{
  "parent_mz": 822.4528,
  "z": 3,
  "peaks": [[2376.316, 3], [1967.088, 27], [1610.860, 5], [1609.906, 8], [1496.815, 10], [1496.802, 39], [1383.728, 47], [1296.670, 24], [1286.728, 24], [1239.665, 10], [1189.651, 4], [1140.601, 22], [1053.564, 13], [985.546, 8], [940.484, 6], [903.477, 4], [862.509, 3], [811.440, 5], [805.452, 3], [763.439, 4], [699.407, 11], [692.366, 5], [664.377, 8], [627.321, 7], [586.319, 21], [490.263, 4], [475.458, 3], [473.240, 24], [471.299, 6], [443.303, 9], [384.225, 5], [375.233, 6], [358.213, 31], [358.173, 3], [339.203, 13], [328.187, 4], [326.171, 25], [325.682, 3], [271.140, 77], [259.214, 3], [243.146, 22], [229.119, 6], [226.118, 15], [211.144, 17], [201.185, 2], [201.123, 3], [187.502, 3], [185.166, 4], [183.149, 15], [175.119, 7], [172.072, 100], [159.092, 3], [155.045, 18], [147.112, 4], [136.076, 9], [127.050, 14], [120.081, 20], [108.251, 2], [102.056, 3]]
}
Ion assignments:
y(1)	175.119
y(3)	375.233
y(4)	490.263
y(5)	627.321
y(7)	811.440
y(8)	940.484
y(9)	1053.564
y(10)	1140.601
y(11)	1239.665
y(12)	1296.670
y(13)	1383.728
y(13)++	692.366
y(14)	1496.802
y(15)	1609.906
y(15)++	805.452
y(18)	1967.088
b(2)	172.072
b(3)	271.140
b(4)	384.225
y(3)-NH3	358.213
y(4)-NH3	473.240
b(2)-NH3	155.045
a(3)	243.146
internal-PL-CO	183.149
internal-IS	201.123
internal-PL	211.144
internal-ID	229.119
internal-IDP	326.171
internal-VID	328.187
internal-PLFI	471.299
imm. E	102.056
imm. F	120.081
Candidate: GNVIDPLFIISGVSLEALHDTVR - 0.99
PTMs: none
Chemical formula: C111H181N29O34
Precursor error: +1.6 ppm
Matched intensity: 76%
Organism: Trypanosoma brucei
Precursor neutral mass: 2464.337 Da
Residues whose order the peaks leave open: G1-N2, P6-F8, A17-L18, T21-V22

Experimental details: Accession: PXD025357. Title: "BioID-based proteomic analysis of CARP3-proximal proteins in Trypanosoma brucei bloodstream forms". The material is from Trypanosoma brucei. Protease used: trypsin. The experiment used Q Exactive as its mass spectrometer. Fragment peaks have been charge-reduced to 1+ wherever their charge could be determined.